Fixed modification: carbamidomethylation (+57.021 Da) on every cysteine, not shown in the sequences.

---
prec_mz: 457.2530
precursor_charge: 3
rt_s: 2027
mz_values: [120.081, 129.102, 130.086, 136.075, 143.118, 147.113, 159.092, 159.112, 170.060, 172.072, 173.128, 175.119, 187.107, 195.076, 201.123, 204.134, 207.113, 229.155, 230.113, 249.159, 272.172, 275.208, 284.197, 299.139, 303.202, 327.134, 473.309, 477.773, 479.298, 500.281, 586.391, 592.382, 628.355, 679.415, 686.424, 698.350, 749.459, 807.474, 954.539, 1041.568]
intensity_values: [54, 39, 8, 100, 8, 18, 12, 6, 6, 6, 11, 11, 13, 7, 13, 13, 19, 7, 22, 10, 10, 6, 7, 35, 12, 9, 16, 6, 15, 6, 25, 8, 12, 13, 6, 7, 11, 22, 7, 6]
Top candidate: TQVSFGASLGFKK (99%)
Theoretical neutral mass: 1368.7402 Da | Error: -2.2 ppm | Intensity explained: 36% | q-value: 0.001
Fragment matches:
120.081 imm(F)
129.102 y1-H2O
130.086 y1-NH3
147.113 y1
230.113 b2
275.208 y2
477.773 y9²⁺
479.298 y4
592.382 y5
679.415 y6
807.474 y8
954.539 y9
1041.568 y10

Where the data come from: The digesting enzyme was trypsin. Instrument: Q Exactive HF; fragmentation: HCD.